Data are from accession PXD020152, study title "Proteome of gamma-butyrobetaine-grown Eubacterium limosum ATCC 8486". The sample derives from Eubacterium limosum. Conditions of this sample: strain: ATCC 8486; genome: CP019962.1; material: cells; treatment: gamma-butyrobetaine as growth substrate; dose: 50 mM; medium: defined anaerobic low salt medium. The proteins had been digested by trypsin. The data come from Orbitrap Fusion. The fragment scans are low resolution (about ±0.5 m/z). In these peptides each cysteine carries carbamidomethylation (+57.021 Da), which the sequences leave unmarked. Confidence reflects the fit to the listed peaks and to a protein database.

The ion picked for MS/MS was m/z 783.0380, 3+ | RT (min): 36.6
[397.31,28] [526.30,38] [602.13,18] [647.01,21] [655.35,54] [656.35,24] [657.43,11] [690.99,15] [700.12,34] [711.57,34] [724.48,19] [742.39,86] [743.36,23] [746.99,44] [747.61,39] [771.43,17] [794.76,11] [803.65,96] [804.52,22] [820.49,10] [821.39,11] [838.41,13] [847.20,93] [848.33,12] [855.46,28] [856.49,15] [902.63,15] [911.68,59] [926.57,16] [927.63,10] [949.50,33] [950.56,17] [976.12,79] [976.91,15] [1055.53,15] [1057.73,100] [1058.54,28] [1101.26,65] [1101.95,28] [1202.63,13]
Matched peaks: {"y3 +YSK": 397.31, "y4 +E": 526.30, "y5 +E": 655.35, "y6 +S": 742.39, "y7 +L": 855.46, "y8 +A": 926.57, "y9 +E": 1055.53, "y10 +F": 1202.63, "y10++": 602.13, "y12++ +PV": 700.12, "y14++ +LE": 821.39, "b7": 820.49, "b8 +E": 949.50, "b11++ +PVF": 647.01, "b12++ +E": 711.57, "b13++ +A": 746.99, "b14++ +L": 803.65, "b15++ +S": 847.20, "b16++ +E": 911.68, "b17++ +E": 976.12, "b18++ +Y": 1057.73, "b19++ +S": 1101.26, "y12-H2O++": 690.99, "b16-H2O++": 902.63, "y5 13C": 656.35, "y6 13C": 743.36, "y7 13C": 856.49, "y8 13C": 927.63, "b8 13C": 950.56}
Candidates, best first:
1) KNDYADLEPVFEALSEEYSK (prob. 0.99)
Mods: none
Matched intensity: 84%
Cleavages seen: 13 of 19
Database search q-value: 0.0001
Protein: Hpt domain-containing protein (B2M23_07660, A0AAC9QTJ9)
Location: 88-107
Stretches of unproven order: K1-D6, P9-V10